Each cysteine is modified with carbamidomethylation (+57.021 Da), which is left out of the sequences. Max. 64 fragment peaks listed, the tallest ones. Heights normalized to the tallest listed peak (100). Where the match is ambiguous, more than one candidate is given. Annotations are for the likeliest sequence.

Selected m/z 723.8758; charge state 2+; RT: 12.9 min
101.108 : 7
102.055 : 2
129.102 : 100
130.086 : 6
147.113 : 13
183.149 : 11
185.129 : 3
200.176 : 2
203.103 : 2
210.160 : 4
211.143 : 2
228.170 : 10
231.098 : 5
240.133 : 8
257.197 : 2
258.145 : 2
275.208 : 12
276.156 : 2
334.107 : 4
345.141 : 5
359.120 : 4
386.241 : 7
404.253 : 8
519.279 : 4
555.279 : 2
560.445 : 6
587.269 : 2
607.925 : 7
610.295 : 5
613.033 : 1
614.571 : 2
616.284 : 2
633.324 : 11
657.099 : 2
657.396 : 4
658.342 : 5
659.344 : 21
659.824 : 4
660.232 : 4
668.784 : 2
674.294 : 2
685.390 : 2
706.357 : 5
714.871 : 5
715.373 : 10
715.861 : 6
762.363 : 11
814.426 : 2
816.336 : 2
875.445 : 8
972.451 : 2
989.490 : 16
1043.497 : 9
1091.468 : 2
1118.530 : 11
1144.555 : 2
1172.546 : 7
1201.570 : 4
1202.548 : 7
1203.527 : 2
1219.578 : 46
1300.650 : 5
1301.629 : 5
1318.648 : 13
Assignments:
129.10	y1-H2O
1219.58	y10
989.49	y8
147.11	y1
1318.65	y11
275.21	y2
1118.53	y9
762.36	y6
633.32	y5
228.17	b2
715.37	p-NH3(2+)
1043.50	b9
240.13	EK-H2O internal
404.25	y3
875.45	y7
1172.55	b10
1202.55	y10-NH3
101.11	a1
386.24	y3-H2O
130.09	y1-NH3
714.87	p-H2O(2+)
1300.65	b11
610.30	y10(2+)
1301.63	y11-NH3
345.14	TEN internal
231.10	TE internal
210.16	b2-H2O
359.12	END internal
659.82	y11(2+)
1201.57	y10-H2O
657.40	a6
519.28	y4
258.15	EK internal
972.45	y8-NH3
102.06	Imm-E
555.28	b5-NH3
1144.56	a10
203.10	TE-CO internal
814.43	b7
200.18	a2
685.39	b6
257.20	y2-H2O
211.14	b2-NH3
616.28	y5-NH3
Proposed peptides:
  KVTENLENDEKK 99%
From protein: YWHAB_Q_Z (MEDL_42393, A0A8S3TGS3); Position in protein: 31-42; Protein's organism: Mytilus edulis; Measured neutral mass: 1445.737 Da

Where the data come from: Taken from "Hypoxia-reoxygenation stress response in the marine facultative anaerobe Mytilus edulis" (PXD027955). Sample source (organism): Mytilus edulis. Sample conditions: material: digestive gland mitochondria; extract: phosphoprotein enrichment; treatment: normoxic control. Protease used: trypsin. What were the spectra measured on? Q Exactive.